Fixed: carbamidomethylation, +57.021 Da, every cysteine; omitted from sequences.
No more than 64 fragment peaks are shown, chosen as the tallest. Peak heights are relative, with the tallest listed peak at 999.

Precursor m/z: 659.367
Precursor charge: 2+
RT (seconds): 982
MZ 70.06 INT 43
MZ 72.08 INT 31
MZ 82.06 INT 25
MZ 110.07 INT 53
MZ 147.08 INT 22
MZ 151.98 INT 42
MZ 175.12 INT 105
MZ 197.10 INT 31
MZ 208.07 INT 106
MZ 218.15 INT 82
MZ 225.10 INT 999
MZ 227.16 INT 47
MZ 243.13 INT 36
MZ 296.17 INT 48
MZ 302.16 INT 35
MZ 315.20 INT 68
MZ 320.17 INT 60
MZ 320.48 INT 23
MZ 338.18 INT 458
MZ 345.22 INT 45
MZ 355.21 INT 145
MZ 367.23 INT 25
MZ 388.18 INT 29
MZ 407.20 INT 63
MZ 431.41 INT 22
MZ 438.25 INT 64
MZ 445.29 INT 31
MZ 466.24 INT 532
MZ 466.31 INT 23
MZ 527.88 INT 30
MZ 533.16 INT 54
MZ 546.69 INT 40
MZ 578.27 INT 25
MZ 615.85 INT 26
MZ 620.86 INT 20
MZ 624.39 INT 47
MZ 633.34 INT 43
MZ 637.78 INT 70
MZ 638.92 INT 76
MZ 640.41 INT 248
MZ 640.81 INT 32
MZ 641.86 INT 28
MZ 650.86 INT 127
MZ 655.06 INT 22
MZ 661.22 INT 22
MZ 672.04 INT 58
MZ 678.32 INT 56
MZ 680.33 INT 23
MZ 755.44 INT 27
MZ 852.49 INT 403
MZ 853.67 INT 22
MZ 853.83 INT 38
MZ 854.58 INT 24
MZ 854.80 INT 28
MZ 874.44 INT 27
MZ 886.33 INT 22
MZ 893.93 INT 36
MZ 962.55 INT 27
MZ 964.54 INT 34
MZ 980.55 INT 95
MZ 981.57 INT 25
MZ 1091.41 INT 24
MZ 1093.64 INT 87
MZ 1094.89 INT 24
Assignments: 175.12 = y1, 345.22 = y3, 640.41 = y6, 755.44 = y7, 852.49 = y8, 980.55 = y9, 1093.64 = y10, 615.85 = y11++, 225.10 = b2, 338.18 = b3, 466.24 = b4, 678.32 = b6, 388.18 = b7++, 874.44 = b8, 962.55 = y9-H2O, 320.17 = b3-H2O, 197.10 = a2, 438.25 = a4, 650.86 = precursor-NH3++, 70.06 = imm P, 72.08 = imm V, 110.07 = imm H
Candidate: SHLQPDPVVGLR
Estimated confidence: secure
Molecular formula: C58H96N18O17
Explained intensity: 68%
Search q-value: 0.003
Source protein: Sperm acrosome developmental regulator (TSC22D4, A0A3Q2GUM4)
Position in protein: 186-197
Observed mass: 1316.719 Da
Peptide ends: one end was not made by the enzyme
Residues the ladder does not order: G10-L11

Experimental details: The analysed material came from Equus caballus. The protein sample was treated with trypsin for digestion. Fragmentation type: CID.